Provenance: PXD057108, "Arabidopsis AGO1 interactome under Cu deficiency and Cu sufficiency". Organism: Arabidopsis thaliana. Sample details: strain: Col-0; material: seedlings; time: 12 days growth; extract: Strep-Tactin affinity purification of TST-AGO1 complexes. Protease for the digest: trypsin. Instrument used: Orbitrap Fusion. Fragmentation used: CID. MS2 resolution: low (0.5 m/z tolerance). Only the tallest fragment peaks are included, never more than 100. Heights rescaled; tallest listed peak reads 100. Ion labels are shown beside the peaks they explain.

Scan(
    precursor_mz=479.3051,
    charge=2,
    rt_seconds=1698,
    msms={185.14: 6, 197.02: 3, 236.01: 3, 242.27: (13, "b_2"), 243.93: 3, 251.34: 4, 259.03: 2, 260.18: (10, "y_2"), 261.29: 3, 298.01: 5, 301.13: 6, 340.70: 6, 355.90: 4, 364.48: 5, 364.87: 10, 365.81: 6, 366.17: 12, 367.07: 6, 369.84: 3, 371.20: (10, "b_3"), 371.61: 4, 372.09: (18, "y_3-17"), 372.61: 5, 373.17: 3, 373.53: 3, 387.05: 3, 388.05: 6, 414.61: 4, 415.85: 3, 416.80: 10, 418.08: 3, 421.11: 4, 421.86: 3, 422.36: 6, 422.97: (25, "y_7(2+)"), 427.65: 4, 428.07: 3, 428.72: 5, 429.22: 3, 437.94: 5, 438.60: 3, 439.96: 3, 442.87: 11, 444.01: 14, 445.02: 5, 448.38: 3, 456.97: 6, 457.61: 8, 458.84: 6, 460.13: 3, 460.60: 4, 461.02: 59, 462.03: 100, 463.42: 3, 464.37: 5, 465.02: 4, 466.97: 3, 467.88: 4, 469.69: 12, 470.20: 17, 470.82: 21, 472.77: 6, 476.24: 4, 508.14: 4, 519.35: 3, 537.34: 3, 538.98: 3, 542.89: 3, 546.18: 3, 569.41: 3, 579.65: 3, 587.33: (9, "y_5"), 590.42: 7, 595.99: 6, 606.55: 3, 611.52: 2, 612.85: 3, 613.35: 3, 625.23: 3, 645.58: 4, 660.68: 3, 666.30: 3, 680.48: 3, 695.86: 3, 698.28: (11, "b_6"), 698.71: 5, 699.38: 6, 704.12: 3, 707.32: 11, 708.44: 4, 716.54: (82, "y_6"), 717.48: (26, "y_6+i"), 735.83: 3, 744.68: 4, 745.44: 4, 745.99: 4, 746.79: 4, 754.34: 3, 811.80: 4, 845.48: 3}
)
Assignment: IKEVVEIK (prob. 0.99)
Molecular formula: C44H80N10O13; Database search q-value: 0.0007; Order taken from the database: V4-E6, I7-K8